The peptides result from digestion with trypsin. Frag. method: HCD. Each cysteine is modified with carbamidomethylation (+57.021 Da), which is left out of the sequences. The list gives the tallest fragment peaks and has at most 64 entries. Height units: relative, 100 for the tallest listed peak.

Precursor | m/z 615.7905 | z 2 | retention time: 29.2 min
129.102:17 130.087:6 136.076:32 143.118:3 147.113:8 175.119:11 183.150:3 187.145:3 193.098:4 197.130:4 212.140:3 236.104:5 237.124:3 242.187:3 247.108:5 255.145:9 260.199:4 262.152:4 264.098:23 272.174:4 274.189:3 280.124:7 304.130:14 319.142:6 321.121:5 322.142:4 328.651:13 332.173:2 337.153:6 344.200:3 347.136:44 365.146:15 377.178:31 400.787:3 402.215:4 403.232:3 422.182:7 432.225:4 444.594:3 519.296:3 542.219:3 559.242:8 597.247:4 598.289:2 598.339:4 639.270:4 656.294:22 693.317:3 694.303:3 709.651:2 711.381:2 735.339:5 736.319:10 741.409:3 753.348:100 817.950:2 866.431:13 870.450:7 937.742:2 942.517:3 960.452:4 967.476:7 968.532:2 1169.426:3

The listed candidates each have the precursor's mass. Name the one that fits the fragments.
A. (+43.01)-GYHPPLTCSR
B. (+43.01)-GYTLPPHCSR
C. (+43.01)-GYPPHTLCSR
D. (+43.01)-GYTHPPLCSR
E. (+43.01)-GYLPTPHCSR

Choose B, (+43.01)-GYTLPPHCSR. How many b and y ions match? 5 for A, 12 for B, 5 for C, 7 for D and 9 for E.

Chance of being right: 0.99
Fragment matches: 136.076 (imm. Y); 175.119 (y1); 236.104 (a2); 262.152 (y2); 264.098 (b2); 328.651 (y5++); 332.173 (internal PPH); 337.153 (a3); 347.136 (b3-H2O); 365.146 (b3); 377.178 (y6++); 422.182 (y3); 542.219 (y4-NH3); 559.242 (y4); 639.270 (y5-NH3); 656.294 (y5); 735.339 (y6-H2O); 736.319 (y6-NH3); 753.348 (y6); 866.431 (y7); 967.476 (y8)